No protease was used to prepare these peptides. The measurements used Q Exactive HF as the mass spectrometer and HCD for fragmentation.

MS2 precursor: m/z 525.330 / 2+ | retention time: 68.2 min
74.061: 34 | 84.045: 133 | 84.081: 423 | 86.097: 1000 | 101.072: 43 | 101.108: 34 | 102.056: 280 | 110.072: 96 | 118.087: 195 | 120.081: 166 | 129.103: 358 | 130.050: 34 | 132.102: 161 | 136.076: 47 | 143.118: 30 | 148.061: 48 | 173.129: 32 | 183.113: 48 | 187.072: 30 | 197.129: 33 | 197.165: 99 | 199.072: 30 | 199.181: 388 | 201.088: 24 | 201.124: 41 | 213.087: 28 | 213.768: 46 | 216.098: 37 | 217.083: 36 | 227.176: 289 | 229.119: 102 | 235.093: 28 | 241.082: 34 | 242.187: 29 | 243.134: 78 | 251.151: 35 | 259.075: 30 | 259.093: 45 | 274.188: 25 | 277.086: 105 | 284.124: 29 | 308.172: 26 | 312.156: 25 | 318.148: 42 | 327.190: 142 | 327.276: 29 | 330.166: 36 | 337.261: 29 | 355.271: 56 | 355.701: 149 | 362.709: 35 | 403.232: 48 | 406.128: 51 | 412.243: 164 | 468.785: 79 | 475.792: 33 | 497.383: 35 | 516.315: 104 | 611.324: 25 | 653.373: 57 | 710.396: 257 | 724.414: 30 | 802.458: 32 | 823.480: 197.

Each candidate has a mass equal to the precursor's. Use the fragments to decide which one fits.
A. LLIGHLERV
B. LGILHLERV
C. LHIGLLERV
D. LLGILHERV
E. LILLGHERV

A - LLIGHLERV. Number of matched b and y ions: 12 for A, 7 for B, 6 for C, 9 for D and 9 for E.

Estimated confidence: 99%
Marked peaks: 84.045 immonium E-H2O; 86.097 immonium L/I; 102.056 immonium E; 110.072 immonium H; 118.087 y1; 199.181 a2; 227.176 b2; 243.134 internal-LE; 251.151 internal-HL; 274.188 y2; 308.172 internal-IGH; 327.190 y5²⁺; 355.701 y6²⁺; 403.232 y3; 412.243 y7²⁺; 468.785 y8²⁺; 516.315 y4; 653.373 y5; 710.396 y6; 823.480 y7